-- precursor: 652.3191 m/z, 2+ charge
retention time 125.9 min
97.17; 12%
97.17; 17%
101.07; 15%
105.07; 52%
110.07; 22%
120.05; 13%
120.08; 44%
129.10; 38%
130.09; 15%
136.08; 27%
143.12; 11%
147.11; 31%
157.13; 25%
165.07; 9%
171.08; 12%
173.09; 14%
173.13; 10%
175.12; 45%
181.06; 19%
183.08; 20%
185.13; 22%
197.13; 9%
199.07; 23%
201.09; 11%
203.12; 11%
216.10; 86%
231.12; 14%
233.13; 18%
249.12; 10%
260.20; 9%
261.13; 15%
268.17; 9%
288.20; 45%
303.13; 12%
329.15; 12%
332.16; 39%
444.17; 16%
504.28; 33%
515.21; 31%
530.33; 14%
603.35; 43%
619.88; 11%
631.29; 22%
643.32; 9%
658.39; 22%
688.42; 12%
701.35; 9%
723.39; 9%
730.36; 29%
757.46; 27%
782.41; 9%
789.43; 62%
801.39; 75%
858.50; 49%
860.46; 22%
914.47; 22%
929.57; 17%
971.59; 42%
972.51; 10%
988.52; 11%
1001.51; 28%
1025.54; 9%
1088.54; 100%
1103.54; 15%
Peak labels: 175.12 -> y1, 288.20 -> y2, 631.29 -> y4, 730.36 -> y5, 801.39 -> y6, 914.47 -> y7, 1001.51 -> y8, 1088.54 -> y9, 216.10 -> b2, 303.13 -> b3, 199.07 -> b2-NH3, 643.32 -> precursor-H2O++, 101.07 -> imm. Q
Best match: SQSSLAVC[+125.0477]DLR, very high
Elemental formula: C53H90N16O20S; Monoisotopic mass: 1302.6238 Da; Matched intensity: 33%; Cleavages seen: 8 of 10; Order not fixed by the main ion series: S1-Q2, C8-D9

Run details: The biological material was derived from Drosophila melanogaster. Proteins were subjected to digestion with trypsin. The measurements used Q Exactive Plus as the mass spectrometer and HCD for fragmentation.